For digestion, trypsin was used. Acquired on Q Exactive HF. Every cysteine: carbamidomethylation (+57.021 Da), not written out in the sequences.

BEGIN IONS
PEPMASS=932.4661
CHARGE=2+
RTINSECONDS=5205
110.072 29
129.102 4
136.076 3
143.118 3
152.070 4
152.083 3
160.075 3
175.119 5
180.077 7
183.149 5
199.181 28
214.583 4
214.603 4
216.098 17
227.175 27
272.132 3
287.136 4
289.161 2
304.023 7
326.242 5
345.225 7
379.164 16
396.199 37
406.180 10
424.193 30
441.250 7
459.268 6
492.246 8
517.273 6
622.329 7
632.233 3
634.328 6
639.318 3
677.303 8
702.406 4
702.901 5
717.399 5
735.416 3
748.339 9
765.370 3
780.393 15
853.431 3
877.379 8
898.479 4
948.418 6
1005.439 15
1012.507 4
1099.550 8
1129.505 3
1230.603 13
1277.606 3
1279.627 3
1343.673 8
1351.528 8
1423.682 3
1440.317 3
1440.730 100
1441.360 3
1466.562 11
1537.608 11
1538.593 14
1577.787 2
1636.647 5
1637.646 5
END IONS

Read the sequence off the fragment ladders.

The precursor ion at m/z 932.4661 carries charge 2+, so its neutral mass is 1862.918 Da.

The y ions, taken from the C-terminus, build up from water plus a proton (19.018):
y1 175.119: +156.101 = R
y? 289.161: +114.042 = tentatively N, or G + G
y? 459.268: +170.107 = a gap (could be A + V, or G + L/I, in either order)
y? 622.329: +163.061 = Y
y? 735.416: +113.087 = L/I
y? 898.479: +163.063 = Y
y? 1012.507: +114.028 = N
y? 1099.550: +87.043 = S
y? 1230.603: +131.053 = M
y? 1343.673: +113.070 = L/I
y? 1440.730: +97.057 = P
y? 1577.787: +137.057 = H
Subtracting the last y ion from MH+: 286.14 = an unread stretch

b ladder from the N-terminus, baseline proton = 1.007:
b? 216.098: +215.091 = a gap (could be N + T, or Q + S, in either order)
b? 287.136: +71.038 = A
b? 424.193: +137.057 = H
b? 634.328: +210.135 = a gap (could be L/I + P, in either order)
b? 765.370: +131.042 = M
b? 1129.505: +364.135 = an unread stretch

That gives <gap 215.091>AHPLMSNYLY<gap 170.107><gap 114.042>R; these steps do not settle the rest. Leu and Ile weigh the same, so both are written L.

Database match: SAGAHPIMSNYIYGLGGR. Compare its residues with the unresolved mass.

- SAG: calculated 215.091, observed 215.091
- GL: calculated 170.106, observed 170.107
- GG: calculated 114.043, observed 114.042
The peptide's calculated mass is 1862.910 Da.

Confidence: secure
Annotated peaks:
y1 +R	175.119
y3 +GG	289.161
y5 +GL	459.268
y6 +Y	622.329
y7 +I	735.416
y8 +Y	898.479
y9 +N	1012.507
y10 +S	1099.550
y11 +M	1230.603
y12 +I	1343.673
y13 +P	1440.730
y14 +H	1577.787
y16 2+ +GA	853.431
b3 +SAG	216.098
b4 +A	287.136
b5 +H	424.193
b7 +PI	634.328
b8 +M	765.370
b11 +SNY	1129.505
y3-NH3	272.132
y14-H2O 2+	780.393
b5-H2O	406.180
a5	396.199
imm. H	110.072
imm. Y	136.076